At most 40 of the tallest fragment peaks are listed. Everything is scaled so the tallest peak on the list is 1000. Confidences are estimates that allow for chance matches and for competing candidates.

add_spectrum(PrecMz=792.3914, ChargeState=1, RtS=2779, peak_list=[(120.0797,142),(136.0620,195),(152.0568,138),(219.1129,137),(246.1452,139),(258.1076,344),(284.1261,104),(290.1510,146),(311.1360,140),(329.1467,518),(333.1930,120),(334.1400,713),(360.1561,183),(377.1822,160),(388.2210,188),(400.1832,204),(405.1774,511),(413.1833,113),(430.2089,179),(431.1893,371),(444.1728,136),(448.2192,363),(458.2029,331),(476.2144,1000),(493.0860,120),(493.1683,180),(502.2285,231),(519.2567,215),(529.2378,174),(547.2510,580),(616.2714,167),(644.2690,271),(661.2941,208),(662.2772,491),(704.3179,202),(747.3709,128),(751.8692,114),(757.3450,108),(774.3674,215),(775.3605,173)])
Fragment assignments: y2 = 246.1452, y4 = 388.2210, b2 = 219.1129, b3 = 334.1400, b4 = 405.1774, b5 = 476.2144, b6 = 547.2510, b7 = 661.2941, b5-H2O = 458.2029, b6-H2O = 529.2378, b7-NH3 = 644.2690, a4 = 377.1822, a5 = 448.2192, a6 = 519.2567, prec-NH3 = 775.3605, internal ADA = 258.1076, internal ADAA = 329.1467, immonium F = 120.0797
Assignment: FADAAANL - almost certain, 99%
Modifications: none
Chemical formula: C35H53N9O12
Theoretical neutral mass: 791.3814 Da
Precursor mass error: +3.5 ppm
Matched intensity: 61%
Source protein: Dual E2 ubiquitin-conjugating enzyme/E3 ubiquitin-protein ligase BIRC6 (BIRC6, Q9NR09)
Location: 691-698
Observed mass: 791.384 Da
Residues whose order the peaks leave open: F1-A2

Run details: Species of origin: Homo sapiens. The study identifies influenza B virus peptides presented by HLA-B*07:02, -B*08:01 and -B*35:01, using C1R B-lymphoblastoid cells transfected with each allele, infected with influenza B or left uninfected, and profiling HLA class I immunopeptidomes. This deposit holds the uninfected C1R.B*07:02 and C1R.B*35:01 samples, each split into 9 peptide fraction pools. Conditions of this sample: strain: C1R.B*35:01; material: B-lymphoblastoid cells; genotype: transfected with HLA-B*35:01; treatment: uninfected; extract: HLA class I peptides immunopurified with W6/32 antibody; fraction: pool 4. There was no protease digestion in this experiment. The instrument in this experiment was Q Exactive.